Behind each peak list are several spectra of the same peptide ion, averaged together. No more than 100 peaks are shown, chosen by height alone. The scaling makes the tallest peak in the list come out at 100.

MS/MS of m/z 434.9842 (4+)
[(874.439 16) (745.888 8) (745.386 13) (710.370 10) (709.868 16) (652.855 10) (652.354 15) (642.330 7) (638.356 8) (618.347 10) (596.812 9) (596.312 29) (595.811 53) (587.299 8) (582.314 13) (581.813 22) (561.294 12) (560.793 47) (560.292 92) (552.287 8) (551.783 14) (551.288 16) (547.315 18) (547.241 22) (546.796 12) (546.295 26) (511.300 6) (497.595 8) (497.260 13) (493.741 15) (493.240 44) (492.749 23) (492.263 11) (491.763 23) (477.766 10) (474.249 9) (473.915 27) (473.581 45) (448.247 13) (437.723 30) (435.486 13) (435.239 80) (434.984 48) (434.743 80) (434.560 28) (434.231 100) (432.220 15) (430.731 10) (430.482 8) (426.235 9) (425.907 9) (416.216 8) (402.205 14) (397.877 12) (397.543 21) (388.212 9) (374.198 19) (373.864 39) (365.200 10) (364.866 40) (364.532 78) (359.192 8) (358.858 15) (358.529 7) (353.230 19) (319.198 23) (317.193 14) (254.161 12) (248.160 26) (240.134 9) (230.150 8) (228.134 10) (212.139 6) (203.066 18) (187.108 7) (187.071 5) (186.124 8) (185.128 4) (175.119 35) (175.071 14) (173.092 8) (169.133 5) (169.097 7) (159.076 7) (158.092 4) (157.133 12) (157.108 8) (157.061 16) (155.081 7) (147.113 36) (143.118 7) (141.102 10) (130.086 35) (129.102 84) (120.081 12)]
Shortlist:
* RPVTGNNRSHALN[+0.9840]ATK: confident
Modifications: deamidation on N13; Calculated mass: 1735.9078 Da; Backbone bonds with an ion: 12 of 15; Organism: Escherichia coli; Stretches of unproven order: R1-P2, N6-R8
Peak annotations: 129.102 y1-H2O | 130.086 y1-NH3 | 147.113 y1 | 155.081 int AT-H2O | 157.133 int AL-CO | 159.076 int TG | 173.092 int AT | 185.128 int AL | 187.071 int N[+0.9840]A | 230.150 y2-H2O | 248.160 y2 | 254.161 b2 | 319.198 y3 | 353.230 b3 | 373.864 b10^3+ | 374.198 b10^3+ isotope | 397.543 b11^3+ | 397.877 b11^3+ isotope | 416.216 y4-H2O | 430.482 parent-H2O^4+ | 430.731 parent-NH3^4+ | 434.984 parent^4+ | 435.239 parent^4+ isotope | 435.486 parent^4+ 2nd isotope | 448.247 b8^2+ | 473.581 b13^3+ | 473.915 b13^3+ isotope | 474.249 b13^3+ 2nd isotope | 491.763 b9^2+ | 492.263 b9^2+ isotope | 497.260 b14^3+ | 497.595 b14^3+ isotope | 511.300 b5 | 551.288 b10-H2O^2+ | 551.783 b10-H2O^2+ isotope | 552.287 b10-H2O^2+ 2nd isotope | 560.292 b10^2+ | 560.793 b10^2+ isotope | 561.294 b10^2+ 2nd isotope | 587.299 b11-NH3^2+ | 595.811 b11^2+ | 596.312 b11^2+ isotope | 596.812 b11^2+ 2nd isotope | 618.347 y6 | 642.330 y12^2+ | 652.354 b12^2+ | 652.855 b12^2+ isotope | 709.868 b13^2+ | 710.370 b13^2+ isotope | 745.386 b14^2+ | 745.888 b14^2+ isotope

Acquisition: Origin (species): Escherichia coli. Fragmented using HCD.